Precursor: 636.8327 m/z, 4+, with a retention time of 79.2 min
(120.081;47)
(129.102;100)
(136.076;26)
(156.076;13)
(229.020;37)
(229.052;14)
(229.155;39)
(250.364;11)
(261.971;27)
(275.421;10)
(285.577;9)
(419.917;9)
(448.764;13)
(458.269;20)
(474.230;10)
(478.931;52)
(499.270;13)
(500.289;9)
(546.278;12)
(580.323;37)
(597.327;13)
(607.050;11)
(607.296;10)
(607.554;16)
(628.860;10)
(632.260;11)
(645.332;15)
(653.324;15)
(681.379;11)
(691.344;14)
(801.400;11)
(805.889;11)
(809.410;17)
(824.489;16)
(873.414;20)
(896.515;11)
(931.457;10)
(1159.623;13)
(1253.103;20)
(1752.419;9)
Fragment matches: imm. F (120.081); y2 (229.155); y9^2+ (448.764); b5 (546.278); y12-H2O^2+ (597.327); b6 (645.332); b8 (873.414); y9 (896.515)
Proposed peptide: KSGC(cam)IVNNLAEFTVDPKDAGKAPL 60%
Observed mass: 2543.302 Da

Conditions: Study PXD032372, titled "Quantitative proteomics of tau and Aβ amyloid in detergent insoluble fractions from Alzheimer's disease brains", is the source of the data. The sample derives from Homo sapiens. Recorded for this sample: material: frontal cortex; clinical group: Alzheimer's disease. Protease: Lys-N. Acquisition details: instrument Orbitrap Eclipse, fragmentation HCD.